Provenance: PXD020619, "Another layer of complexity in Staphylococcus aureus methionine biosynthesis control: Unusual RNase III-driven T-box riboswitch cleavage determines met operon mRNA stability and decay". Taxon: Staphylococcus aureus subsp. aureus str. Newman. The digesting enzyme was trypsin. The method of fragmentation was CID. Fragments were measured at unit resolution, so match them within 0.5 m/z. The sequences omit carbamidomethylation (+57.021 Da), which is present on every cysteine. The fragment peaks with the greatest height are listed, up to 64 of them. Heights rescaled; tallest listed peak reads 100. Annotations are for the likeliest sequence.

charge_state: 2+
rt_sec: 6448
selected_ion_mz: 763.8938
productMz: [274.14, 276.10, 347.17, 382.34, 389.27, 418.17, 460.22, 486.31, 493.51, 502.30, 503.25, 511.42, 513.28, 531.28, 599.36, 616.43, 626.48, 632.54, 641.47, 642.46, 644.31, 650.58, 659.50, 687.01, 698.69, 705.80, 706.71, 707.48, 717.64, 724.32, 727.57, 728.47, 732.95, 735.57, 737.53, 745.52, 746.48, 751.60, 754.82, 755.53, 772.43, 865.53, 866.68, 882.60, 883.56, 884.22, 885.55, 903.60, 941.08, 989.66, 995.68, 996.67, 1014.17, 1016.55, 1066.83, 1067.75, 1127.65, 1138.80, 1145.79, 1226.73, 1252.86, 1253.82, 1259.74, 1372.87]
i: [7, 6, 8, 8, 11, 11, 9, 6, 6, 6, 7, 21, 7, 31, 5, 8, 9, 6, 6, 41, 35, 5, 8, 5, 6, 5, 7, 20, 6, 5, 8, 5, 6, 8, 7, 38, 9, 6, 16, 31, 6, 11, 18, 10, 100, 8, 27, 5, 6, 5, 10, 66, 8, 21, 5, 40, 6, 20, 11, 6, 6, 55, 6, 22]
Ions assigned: y3 at 382.34, y4 at 511.42, y5 at 642.46, y6 at 755.53, y7 at 883.56, y8 at 996.67, y9 at 1067.75, y10 at 1138.80, y11 at 1253.82, y12^2+ at 707.48, b2 at 274.14, b3 at 389.27, b4 at 460.22, b5 at 531.28, b6 at 644.31, b7 at 772.43, b8 at 885.55, b9 at 1016.55, b10 at 1145.79, b11 at 1259.74, b12 at 1372.87, y4-H2O at 493.51, y6-H2O at 737.53, y7-H2O at 865.53, b5-H2O at 513.28, b6-H2O at 626.48, b10-H2O at 1127.65, a5 at 503.25, a6 at 616.43, precursor-H2O^2+ at 754.82
Assignment: ICDAAIQLMENIK[+8.0142]
Chance of being right: 99%
Modifications: a heavy SILAC label on K13
Formula: C58[13C]6H111N15[15N]2O21S2
Share of listed intensity explained: 71%
Bond coverage: 12 of 12
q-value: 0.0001
Protein match: Pyruvate carboxylase (pycA, A0A0H3JRU9)
Location: 258-270
Neutral mass: 1525.773 Da
Order not shown by the fragments: none